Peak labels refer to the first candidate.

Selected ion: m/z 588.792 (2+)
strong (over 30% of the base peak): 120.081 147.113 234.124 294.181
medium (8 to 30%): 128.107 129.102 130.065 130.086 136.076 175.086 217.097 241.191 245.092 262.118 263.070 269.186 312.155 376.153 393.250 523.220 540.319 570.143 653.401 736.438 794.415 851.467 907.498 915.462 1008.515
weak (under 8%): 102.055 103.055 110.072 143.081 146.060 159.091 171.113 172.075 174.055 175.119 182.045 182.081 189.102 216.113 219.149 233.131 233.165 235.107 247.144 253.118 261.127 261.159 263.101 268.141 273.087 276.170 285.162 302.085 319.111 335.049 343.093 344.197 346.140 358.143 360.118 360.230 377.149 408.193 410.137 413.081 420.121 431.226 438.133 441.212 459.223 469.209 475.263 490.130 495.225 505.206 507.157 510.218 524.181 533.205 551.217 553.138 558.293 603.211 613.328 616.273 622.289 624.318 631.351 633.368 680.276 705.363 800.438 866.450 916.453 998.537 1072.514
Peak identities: 147.113 [y1]; 294.181 [y2]; 393.250 [y3]; 540.319 [y4]; 653.401 [y5]; 800.438 [y6]; 915.462 [y7]; 262.118 [b2]; 377.149 [b3]; 524.181 [b4]; 129.102 [y1-H2O]; 130.086 [y1-NH3]; 276.170 [y2-H2O]; 736.438 [y6-CH4SO]; 851.467 [y7-CH4SO]; 998.537 [y8-CH4SO]; 245.092 [b2-NH3]; 360.118 [b3-NH3]; 507.157 [b4-NH3]; 234.124 [a2]; 219.149 [int FV-CO]; 233.131 [int M[Oxidation]I-CO]; 233.165 [int IF-CO]; 235.107 [int FD-CO]; 247.144 [int FV]; 261.127 [int M[Oxidation]I]; 261.159 [int IF]; 263.070 [int DM[Oxidation]]; 263.101 [int FD]; 360.230 [int IFV]; 376.153 [int DM[Oxidation]I]; 408.193 [int M[Oxidation]IF]; 410.137 [int FDM[Oxidation]]; 523.220 [int FDM[Oxidation]I]; 120.081 [F immonium]
Best candidate: NFDM[Oxidation]IFVFK
Confidence: very strong
Molecular formula: C57H81N11O14S
Explained intensity: 61%
Backbone bonds with an ion: 7 of 8
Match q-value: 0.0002
Taxon: Drosophila melanogaster
Measured neutral mass: 1175.569 Da
Order taken from the database: N1-F2

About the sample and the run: The sample derives from Drosophila melanogaster. The protein sample was treated with trypsin for digestion. Data were collected with HCD fragmentation on Q Exactive.